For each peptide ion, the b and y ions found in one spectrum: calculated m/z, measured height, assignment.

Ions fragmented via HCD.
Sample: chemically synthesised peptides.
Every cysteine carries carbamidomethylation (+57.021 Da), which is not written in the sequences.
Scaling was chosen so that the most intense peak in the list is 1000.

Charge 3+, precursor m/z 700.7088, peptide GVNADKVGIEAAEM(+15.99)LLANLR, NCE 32
[473.28,1000] (y4);
[586.37,916] (y5);
[699.45,609] (y6);
[402.25,315] (y3);
[846.49,314] (y7);
[975.53,230] (y8);
[527.78,213] (b11(2+));
[983.52,195] (b10);
[157.10,168] (b2);
[271.14,162] (b3);
[854.47,159] (b9);
[627.82,150] (b13(2+));
[1054.55,148] (b11);
[175.12,146] (y1);
[563.30,140] (b12(2+));
[684.37,138] (b7);
[741.39,133] (b8);
[1046.57,129] (y9);
[492.26,125] (b10(2+));
[1125.59,110] (b12);
[288.20,110] (y2);
[342.18,97] (b4);
[972.51,94] (y18(2+));
[701.34,83] (b14(2+));
[1254.63,69] (b13);
[1117.60,65] (y10);
[423.75,65] (y7(2+));
[457.20,57] (b5);
[585.30,55] (b6);
[1246.65,52] (y11);
[879.97,36] (y16(2+));
[427.74,35] (b9(2+));
[915.49,32] (y17(2+));
[1401.67,28] (b14);
[371.20,26] (b8(2+))

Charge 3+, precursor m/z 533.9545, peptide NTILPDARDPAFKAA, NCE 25
[579.80,1000] (y11(2+));
[636.34,832] (y12(2+));
[692.88,657] (y13(2+));
[473.76,368] (y9(2+));
[216.10,330] (b2);
[329.18,203] (b3);
[604.35,118] (y6);
[442.27,56] (b4);
[289.19,46] (y3);
[161.09,40] (y2);
[743.41,37] (y14(2+));
[1158.59,30] (y11);
[582.80,20] (b11(2+));
[531.27,17] (y10(2+));
[436.26,12] (y4);
[755.90,6] (b14(2+));
[946.51,5] (y9);
[507.29,4] (y5)

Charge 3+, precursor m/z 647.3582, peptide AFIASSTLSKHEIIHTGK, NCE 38
[219.11,1000] (b2);
[305.18,598] (y3);
[442.24,466] (y4);
[934.51,298] (y8);
[804.94,260] (y15(2+));
[147.11,216] (y1);
[769.42,204] (y14(2+));
[204.13,195] (y2);
[332.20,187] (b3);
[555.32,186] (y5);
[1149.64,143] (y10);
[668.41,139] (y6);
[797.45,130] (y7);
[725.90,103] (y13(2+));
[682.39,89] (y12(2+));
[1062.61,68] (y9);
[861.48,64] (y16(2+));
[575.32,54] (y10(2+));
[467.76,49] (y8(2+));
[1262.72,49] (y11);
[631.86,35] (y11(2+));
[531.81,32] (y9(2+))

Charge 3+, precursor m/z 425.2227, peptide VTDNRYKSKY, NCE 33
[587.80,1000] (y9(2+));
[479.76,496] (y7(2+));
[537.27,274] (y8(2+));
[310.18,154] (y2);
[397.21,107] (y3);
[182.08,91] (y1);
[201.12,77] (b2);
[958.51,64] (y7);
[546.79,48] (b9(2+))

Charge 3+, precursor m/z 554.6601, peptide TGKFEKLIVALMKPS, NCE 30
[203.10,1000] (y2);
[646.36,1000] (y6);
[459.28,679] (b8(2+));
[745.43,586] (y7);
[402.73,517] (b7(2+));
[575.32,430] (y5);
[804.46,417] (b7);
[462.24,354] (y4);
[331.20,300] (y3);
[563.28,244] (b5);
[691.38,233] (b6);
[508.81,231] (b9(2+));
[917.55,191] (b8);
[544.33,187] (b10(2+));
[373.22,171] (y7(2+));
[688.40,144] (y12(2+));
[434.24,134] (b4);
[858.51,119] (y8);
[287.17,105] (b3);
[159.08,100] (b2);
[600.87,98] (b11(2+));
[486.30,90] (y9(2+));
[730.44,85] (b13(2+));
[429.76,71] (y8(2+));
[106.05,58] (y1);
[346.19,55] (b6(2+));
[1087.65,49] (b10);
[1200.74,45] (b11);
[1016.61,44] (b9);
[1331.78,42] (b12);
[288.16,30] (y5(2+));
[550.35,28] (y10(2+));
[752.45,26] (y13(2+));
[971.60,23] (y9);
[614.87,22] (y11(2+));
[780.96,21] (y14(2+));
[666.39,16] (b12(2+));
[323.68,16] (y6(2+))

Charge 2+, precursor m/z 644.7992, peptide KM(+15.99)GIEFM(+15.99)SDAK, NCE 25
[218.15,1000] (y2);
[1013.46,664] (y9);
[1160.50,629] (y10);
[1071.45,594] (b9);
[843.36,309] (y7);
[147.11,273] (y1);
[1142.49,222] (b10);
[276.14,199] (b2);
[714.31,197] (y6);
[446.24,134] (b4);
[575.29,114] (b5);
[536.23,89] (b9(2+));
[571.75,73] (b10(2+));
[722.35,63] (b6);
[333.18,40] (y3);
[567.24,39] (y5);
[420.21,39] (y4);
[956.42,37] (b8);
[869.39,32] (b7);
[435.20,20] (b7(2+))

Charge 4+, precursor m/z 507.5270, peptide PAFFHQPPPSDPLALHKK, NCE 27
[650.37,1000] (y12(2+));
[403.77,878] (y7(2+));
[364.68,804] (b6(2+));
[611.29,802] (b11(2+));
[596.39,513] (y5);
[601.85,498] (y11(2+));
[433.92,408] (y12(3+));
[600.29,323] (b5);
[728.35,294] (b6);
[525.35,195] (y4);
[553.32,189] (y10(2+));
[413.21,186] (b7(2+));
[806.52,166] (y7);
[644.02,161] (y17(3+));
[169.10,153] (b2);
[147.11,147] (y1);
[620.34,144] (y16(3+));
[412.27,112] (y3);
[401.57,85] (y11(3+));
[709.47,84] (y6);
[275.21,79] (y2);
[659.81,74] (b12(2+));
[825.40,70] (b7);
[298.70,49] (y5(2+));
[461.73,41] (b8(2+));
[300.65,39] (b5(2+));
[316.17,39] (b3);
[263.18,29] (y4(2+))

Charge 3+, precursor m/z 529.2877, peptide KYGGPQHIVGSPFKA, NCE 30
[384.69,1000] (b7(2+));
[705.39,822] (y7);
[684.86,613] (b13(2+));
[729.38,604] (y14(2+));
[647.85,583] (y13(2+));
[562.80,569] (b11(2+));
[768.38,517] (b7);
[441.24,507] (b8(2+));
[218.15,474] (y2);
[631.32,402] (b6);
[462.27,291] (y4);
[611.32,261] (b12(2+));
[490.77,223] (b9(2+));
[818.48,200] (y8);
[549.30,128] (y5);
[519.28,114] (b10(2+));
[478.27,96] (y9(2+));
[292.17,88] (b2);
[1124.58,88] (b11);
[590.83,75] (y11(2+));
[881.46,66] (b8);
[619.34,64] (y12(2+));
[955.54,59] (y9);
[136.07,57] (imm. Y);
[980.53,48] (b9);
[365.22,44] (y3);
[406.21,36] (b4);
[542.30,21] (y10(2+));
[349.19,20] (b3);
[316.16,19] (b6(2+));
[1037.55,16] (b10);
[748.90,15] (b14(2+));
[409.74,14] (y8(2+))

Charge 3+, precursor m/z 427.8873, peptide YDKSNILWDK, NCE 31
[448.22,1000] (y3);
[262.14,797] (y2);
[561.30,685] (y4);
[147.11,425] (y1);
[608.27,414] (b5);
[721.35,262] (b6);
[875.46,216] (y7);
[559.80,123] (y9(2+));
[502.28,81] (y8(2+));
[494.22,79] (b4);
[407.19,63] (b3);
[788.43,61] (y6);
[674.39,48] (y5);
[279.10,47] (b2);
[281.16,21] (y4(2+));
[304.64,16] (b5(2+))

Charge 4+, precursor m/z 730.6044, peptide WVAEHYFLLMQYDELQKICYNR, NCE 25
[751.36,1000] (y11(2+));
[815.39,943] (y12(2+));
[880.91,818] (y13(2+));
[669.83,449] (y10(2+));
[878.75,448] (y20(3+));
[1046.51,344] (b8);
[937.45,324] (y14(2+));
[1159.59,321] (b9);
[587.61,204] (y13(3+));
[580.30,181] (b9(2+));
[933.43,167] (b7);
[523.76,165] (b8(2+));
[286.15,153] (b2);
[993.99,123] (y15(2+));
[547.79,121] (y8(2+));
[612.26,114] (y4);
[981.49,96] (y7);
[467.22,92] (b7(2+));
[612.31,92] (y9(2+));
[712.02,85] (y16(3+));
[645.82,81] (b10(2+));
[911.78,81] (y21(3+));
[1290.63,80] (b10);
[175.12,78] (y1);
[1067.53,77] (y16(2+));
[853.43,77] (y6);
[625.30,76] (y14(3+));
[623.29,75] (b5);
[501.24,67] (y11(3+));
[427.22,62] (y6(2+));
[786.36,54] (b6);
[709.85,51] (b11(2+));
[491.25,48] (y7(2+));
[452.23,48] (y3);
[812.06,37] (y18(3+));
[543.93,32] (y12(3+));
[357.19,18] (b3);
[306.63,16] (y4(2+))

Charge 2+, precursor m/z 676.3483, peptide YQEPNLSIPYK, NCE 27
[931.52,1000] (y8);
[292.13,884] (b2);
[407.23,684] (y3);
[1060.57,618] (y9);
[421.17,399] (b3);
[607.34,124] (y5);
[466.27,101] (y8(2+));
[520.31,65] (y4);
[945.47,50] (b8);
[147.11,45] (y1);
[310.18,41] (y2);
[834.47,37] (y7);
[720.43,32] (y6);
[594.82,31] (y10(2+));
[745.35,25] (b6);
[1188.63,17] (y10);
[832.38,15] (b7);
[530.79,14] (y9(2+));
[518.22,5] (b4);
[632.27,4] (b5);
[1205.58,3] (b10);
[417.74,3] (y7(2+))

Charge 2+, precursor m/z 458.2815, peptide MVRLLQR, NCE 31
[175.12,1000] (y1);
[741.44,659] (b6);
[529.35,640] (y4);
[613.39,394] (b5);
[416.26,317] (y3);
[231.12,281] (b2);
[387.22,264] (b3);
[303.18,172] (y2);
[500.30,122] (b4);
[343.23,120] (y5(2+));
[392.76,82] (y6(2+));
[307.20,29] (b5(2+));
[371.23,28] (b6(2+))